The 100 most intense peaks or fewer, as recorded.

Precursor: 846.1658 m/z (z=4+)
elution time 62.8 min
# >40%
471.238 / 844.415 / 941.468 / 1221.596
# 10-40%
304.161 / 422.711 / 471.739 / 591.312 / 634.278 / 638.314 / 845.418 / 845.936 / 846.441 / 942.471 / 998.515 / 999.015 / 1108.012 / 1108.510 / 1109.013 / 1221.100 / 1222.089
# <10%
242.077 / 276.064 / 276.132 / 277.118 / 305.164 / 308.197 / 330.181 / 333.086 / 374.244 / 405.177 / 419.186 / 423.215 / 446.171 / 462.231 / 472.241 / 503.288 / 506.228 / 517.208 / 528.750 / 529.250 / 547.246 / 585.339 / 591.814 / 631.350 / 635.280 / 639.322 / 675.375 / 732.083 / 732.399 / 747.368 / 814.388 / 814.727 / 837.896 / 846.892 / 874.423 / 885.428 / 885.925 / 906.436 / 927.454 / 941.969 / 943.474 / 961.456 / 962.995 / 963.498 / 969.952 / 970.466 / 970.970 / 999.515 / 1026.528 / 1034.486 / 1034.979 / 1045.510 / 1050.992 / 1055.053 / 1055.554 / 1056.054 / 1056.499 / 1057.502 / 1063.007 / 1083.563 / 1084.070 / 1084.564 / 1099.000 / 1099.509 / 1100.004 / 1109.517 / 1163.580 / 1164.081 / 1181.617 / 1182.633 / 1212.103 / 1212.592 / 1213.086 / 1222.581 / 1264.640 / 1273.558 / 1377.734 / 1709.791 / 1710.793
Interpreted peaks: {"304.161": "y2 +ER", "419.186": "y3 +D", "547.246": "y4 +Q", "634.278": "y5 +S", "747.368": "y6 +L", "844.415": "y7 +P", "422.711": "y7(2+)", "941.468": "y8 +P", "471.238": "y8(2+)", "1056.499": "y9 +D", "528.750": "y9(2+)", "1273.558": "y11 +GC(+57.02)", "374.244": "b3 +LIF", "503.288": "b4 +E", "631.350": "b5 +Q", "732.399": "b6 +T", "962.995": "b16(2+)", "998.515": "b17(2+) +A", "1055.053": "b18(2+) +L", "1083.563": "b19(2+) +G", "1163.580": "b20(2+) +C(+57.02)", "1221.100": "b21(2+) +D", "814.388": "b21(3+)", "462.231": "y8-H2O(2+)", "1212.103": "b21-H2O(2+)", "1212.592": "b21-NH3(2+)", "276.064": "C(+57.02)D internal", "277.118": "FE internal", "308.197": "PPL internal", "333.086": "GC(+57.02)D internal", "405.177": "FEQ internal", "446.171": "LGC(+57.02)D internal", "638.314": "PPLSQD internal", "305.164": "y2+i", "423.215": "y7(2+)+i", "471.739": "y8(2+)+i", "472.241": "y8(2+)+2i", "529.250": "y9(2+)+i", "635.280": "y5+i", "639.322": "PPLSQD internal+i", "814.727": "b21(3+)+i", "845.418": "y7+i", "942.471": "y8+i", "943.474": "y8+2i", "963.498": "b16(2+)+i", "999.015": "b17(2+)+i", "999.515": "b17(2+)+2i", "1055.554": "b18(2+)+i", "1056.054": "b18(2+)+2i", "1057.502": "y9+i", "1084.070": "b19(2+)+i", "1084.564": "b19(2+)+2i", "1164.081": "b20(2+)+i", "1213.086": "b21-NH3(2+)+i", "1221.596": "b21(2+)+i", "1222.089": "b21(2+)+2i", "1222.581": "b21(2+)+3i"}
ID: LIFEQTPALTKHEWTEALGC(+57.02)DPPLSQDER 0.99
PTMs: carbamidomethylation on C20 | Theoretical neutral mass: 3380.6347 Da | Mass error: -0.2 ppm | Explained intensity: 75% | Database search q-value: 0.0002 | Protein's organism: Homo sapiens | Neutral mass: 3380.634 Da | Order not shown by the fragments: L1-F3, P7-E16, E28-R29

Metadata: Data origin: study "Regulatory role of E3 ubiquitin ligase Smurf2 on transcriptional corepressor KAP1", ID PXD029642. Derived from Homo sapiens. Sample details: strain: HEK293T; material: cells; genotype: FLAG-KAP1 overexpression. The proteins underwent trypsin digestion. Instrument: Q Exactive, HCD.